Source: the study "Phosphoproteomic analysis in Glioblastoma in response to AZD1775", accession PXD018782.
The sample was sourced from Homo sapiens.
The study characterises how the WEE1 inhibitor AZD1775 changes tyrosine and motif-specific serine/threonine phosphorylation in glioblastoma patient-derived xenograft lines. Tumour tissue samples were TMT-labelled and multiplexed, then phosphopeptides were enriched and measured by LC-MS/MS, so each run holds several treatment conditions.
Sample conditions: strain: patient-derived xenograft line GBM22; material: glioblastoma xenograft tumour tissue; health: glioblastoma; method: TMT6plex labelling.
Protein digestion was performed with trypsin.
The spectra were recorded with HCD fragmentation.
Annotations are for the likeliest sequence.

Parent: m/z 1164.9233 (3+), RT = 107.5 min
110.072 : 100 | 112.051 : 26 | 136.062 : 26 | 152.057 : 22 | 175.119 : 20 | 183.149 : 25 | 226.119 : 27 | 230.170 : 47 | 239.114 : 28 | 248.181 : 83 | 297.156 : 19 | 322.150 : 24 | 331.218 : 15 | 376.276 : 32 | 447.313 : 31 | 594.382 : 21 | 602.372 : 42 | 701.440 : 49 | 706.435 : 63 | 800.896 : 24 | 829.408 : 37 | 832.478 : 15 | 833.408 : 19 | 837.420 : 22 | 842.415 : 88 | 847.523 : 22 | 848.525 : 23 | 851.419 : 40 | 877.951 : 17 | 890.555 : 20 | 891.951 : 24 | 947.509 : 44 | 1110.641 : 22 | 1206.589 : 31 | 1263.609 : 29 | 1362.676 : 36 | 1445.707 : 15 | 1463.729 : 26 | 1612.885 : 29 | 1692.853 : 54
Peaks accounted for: 110.072 H immonium | 175.119 y1 | 230.170 whole tag | 239.114 internal TH | 331.218 b1 | 602.372 b4 | 701.440 b5 | 706.435 y6 | 800.896 b14(2+) | 832.478 b6 | 842.415 b15-H2O(2+) | 851.419 b15(2+) | 890.555 y8 | 891.951 b16-H2O(2+) | 947.509 b7 | 1110.641 y10 | 1206.589 b10 | 1263.609 b11 | 1362.676 b12 | 1445.707 b13-H2O | 1463.729 b13 | 1692.853 y14
Top hit: [TMT6plex]-TTGIVMDSGDGVTHTVPIY[Phospho]EGYALPHAILR
Certainty: 0.65
Alternative assignments: [TMT6plex]-TTGIVMDSGDGVTHT[Phospho]VPIYEGYALPHAILR (0.30)
The site of the modification is ambiguous.